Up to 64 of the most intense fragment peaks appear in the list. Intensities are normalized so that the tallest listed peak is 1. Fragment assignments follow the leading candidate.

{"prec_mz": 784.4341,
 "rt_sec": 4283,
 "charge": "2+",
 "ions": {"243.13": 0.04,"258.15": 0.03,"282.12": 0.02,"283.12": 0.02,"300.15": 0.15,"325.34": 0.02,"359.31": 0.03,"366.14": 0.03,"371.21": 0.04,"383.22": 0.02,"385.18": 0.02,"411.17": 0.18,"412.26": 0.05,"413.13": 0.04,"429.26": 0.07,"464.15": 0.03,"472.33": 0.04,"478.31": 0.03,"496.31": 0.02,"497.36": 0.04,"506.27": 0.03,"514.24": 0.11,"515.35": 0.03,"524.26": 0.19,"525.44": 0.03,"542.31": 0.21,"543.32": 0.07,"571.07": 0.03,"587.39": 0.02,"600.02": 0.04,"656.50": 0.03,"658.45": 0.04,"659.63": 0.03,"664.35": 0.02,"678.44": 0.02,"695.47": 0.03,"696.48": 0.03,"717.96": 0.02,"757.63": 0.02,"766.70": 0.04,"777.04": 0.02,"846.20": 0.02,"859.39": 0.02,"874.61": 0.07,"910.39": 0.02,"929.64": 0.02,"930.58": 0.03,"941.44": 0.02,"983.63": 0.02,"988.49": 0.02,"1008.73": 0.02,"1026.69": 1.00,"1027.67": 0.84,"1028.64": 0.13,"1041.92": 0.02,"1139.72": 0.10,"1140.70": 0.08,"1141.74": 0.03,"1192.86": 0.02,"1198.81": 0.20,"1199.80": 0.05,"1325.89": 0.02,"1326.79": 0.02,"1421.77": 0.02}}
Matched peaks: [(359.31, "y3 +IVK"), (472.33, "y4 +L"), (587.39, "y5 +D"), (658.45, "y6 +A"), (1026.69, "y10"), (1139.72, "y11 +L"), (243.13, "b2 +EL"), (300.15, "b3 +G"), (429.26, "b4 +E"), (542.31, "b5 +L"), (1008.73, "y10-H2O"), (282.12, "b3-H2O"), (411.17, "b4-H2O"), (524.26, "b5-H2O"), (514.24, "a5 or y10++"), (412.26, "b4-H2O M+1"), (525.44, "b5-H2O M+1"), (543.32, "b5 M+1"), (1140.70, "y11 M+1")]
Top candidate: ELGELPGDVADLIVK (very high)
Modified residues: none | Calculated monoisotopic mass: 1566.8505 Da | Mass error: +2.0 ppm | Share of listed intensity explained: 52% | Precursor neutral mass: 1566.854 Da | Order not shown by the fragments: E1-L2, P6-V9, I13-K15

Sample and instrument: Biological source: Cutibacterium granulosum DSM 20700. Proteins were cut into peptides with trypsin. Mass spectrometer: Orbitrap Fusion Lumos. Fragmentation method: CID. Fragment m/z values are accurate only to about 0.5.